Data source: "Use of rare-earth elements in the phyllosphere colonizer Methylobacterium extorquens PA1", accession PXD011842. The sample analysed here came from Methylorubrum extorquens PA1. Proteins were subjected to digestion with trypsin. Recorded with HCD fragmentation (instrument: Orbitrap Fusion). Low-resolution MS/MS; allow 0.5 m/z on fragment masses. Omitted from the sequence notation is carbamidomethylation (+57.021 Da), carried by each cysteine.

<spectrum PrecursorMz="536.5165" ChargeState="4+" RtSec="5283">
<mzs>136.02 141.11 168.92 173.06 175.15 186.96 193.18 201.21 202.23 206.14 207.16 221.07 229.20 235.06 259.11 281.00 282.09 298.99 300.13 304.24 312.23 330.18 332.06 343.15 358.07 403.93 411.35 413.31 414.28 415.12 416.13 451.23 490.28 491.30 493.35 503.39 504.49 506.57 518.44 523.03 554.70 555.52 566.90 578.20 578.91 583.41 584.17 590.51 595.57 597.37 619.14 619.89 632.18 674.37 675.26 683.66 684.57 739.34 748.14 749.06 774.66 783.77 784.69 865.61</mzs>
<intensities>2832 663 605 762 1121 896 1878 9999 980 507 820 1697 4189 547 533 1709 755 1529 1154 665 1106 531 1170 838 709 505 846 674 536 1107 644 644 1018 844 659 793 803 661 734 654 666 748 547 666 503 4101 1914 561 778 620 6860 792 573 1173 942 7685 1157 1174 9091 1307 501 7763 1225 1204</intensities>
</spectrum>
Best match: DLEGYAEEAGERLDALVHR (prob. 0.99)
Mods: none
Chemical formula: C91H143N27O33
Share of listed intensity explained: 59%
Organism: Methylorubrum extorquens
Measured neutral mass: 2142.037 Da
Peak identities: 136.02: imm(Y); 175.15: y1; 201.21: a2; 229.20: b2; 312.23: y2; 330.18: a3; 358.07: b3; 411.35: y3; 415.12: b4; 518.44: b10²⁺; 578.20: b5; 583.41: y10²⁺; 595.57: y5; 619.14: y11²⁺; 683.66: y12²⁺; 748.14: y13²⁺; 783.77: y14²⁺